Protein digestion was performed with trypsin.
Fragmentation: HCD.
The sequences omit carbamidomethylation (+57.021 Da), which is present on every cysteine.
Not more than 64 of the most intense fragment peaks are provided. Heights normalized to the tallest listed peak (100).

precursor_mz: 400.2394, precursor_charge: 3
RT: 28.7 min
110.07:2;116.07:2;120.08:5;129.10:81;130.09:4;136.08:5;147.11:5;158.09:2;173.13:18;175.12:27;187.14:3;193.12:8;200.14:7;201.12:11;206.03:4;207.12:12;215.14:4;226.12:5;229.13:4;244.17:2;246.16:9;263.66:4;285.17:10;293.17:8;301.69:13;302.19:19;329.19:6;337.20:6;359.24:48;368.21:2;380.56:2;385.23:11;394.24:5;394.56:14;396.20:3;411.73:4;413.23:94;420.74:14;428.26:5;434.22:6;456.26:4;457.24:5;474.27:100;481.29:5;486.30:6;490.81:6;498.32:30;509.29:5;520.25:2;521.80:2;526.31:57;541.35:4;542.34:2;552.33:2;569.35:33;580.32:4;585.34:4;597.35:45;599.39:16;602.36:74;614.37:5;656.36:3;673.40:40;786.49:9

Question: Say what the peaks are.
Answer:
ion	m/z
y1 +R	175.12
y2 +A	246.16
y3 +I	359.24
y4 +D	474.27
y5 +K	602.36
y5++	301.69
y6 +A	673.40
y6++	337.20
y7 +L	786.49
y10++ +GAQ	521.80
b3 +RGA	285.17
b4 +Q	413.23
b4++	207.12
b5 +L	526.31
b5++	263.66
b6 +A	597.35
b8++ +KD	420.74
y1-NH3	158.09
y2-NH3	229.13
y4-H2O	456.26
y4-NH3	457.24
y5-NH3	585.34
y5-NH3++	293.17
y7-NH3++	385.23
b4-NH3	396.20
b5-NH3	509.29
b6-NH3	580.32
b8-H2O++	411.73
a5	498.32
a6	569.35
prec-H2O+++	394.24
prec-NH3+++	394.56
internal AK	200.14

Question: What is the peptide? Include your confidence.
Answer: RGAQLAKDIAR
Confidence: confident
Close rivals: none